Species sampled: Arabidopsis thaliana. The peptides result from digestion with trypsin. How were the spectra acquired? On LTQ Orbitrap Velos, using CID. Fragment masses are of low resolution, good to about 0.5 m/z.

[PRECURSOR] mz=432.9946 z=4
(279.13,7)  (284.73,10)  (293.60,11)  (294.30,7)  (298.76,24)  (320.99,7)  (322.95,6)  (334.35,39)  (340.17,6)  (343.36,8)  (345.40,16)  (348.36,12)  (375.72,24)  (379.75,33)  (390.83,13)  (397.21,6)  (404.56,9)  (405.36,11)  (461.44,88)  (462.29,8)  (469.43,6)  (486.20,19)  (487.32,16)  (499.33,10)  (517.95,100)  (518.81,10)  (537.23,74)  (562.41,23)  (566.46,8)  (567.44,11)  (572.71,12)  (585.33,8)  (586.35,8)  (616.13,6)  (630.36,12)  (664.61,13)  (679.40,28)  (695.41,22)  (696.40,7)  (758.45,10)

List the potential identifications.
C[+71.0371]VKPPVIYGDVSRPK (0.85)

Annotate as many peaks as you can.
m/z 298.76: b5^2
m/z 348.36: b6^2
m/z 379.75: y7^2
m/z 461.44: y8^2
m/z 469.43: y4-18
m/z 486.20: b8^2 or y13^3
m/z 499.33: b4
m/z 517.95: y9^2
m/z 567.44: y10^2
m/z 572.71: b10^2
m/z 616.13: y11^2
m/z 664.61: y12^2
m/z 695.41: b6
m/z 696.40: b6 iso1
m/z 758.45: y7

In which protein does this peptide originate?
5-methyltetrahydropteroyltriglutamate--homocysteine methyltransferase 1 (MS1, O50008), residues 522 to 536; number of other genes with the same peptide: 4.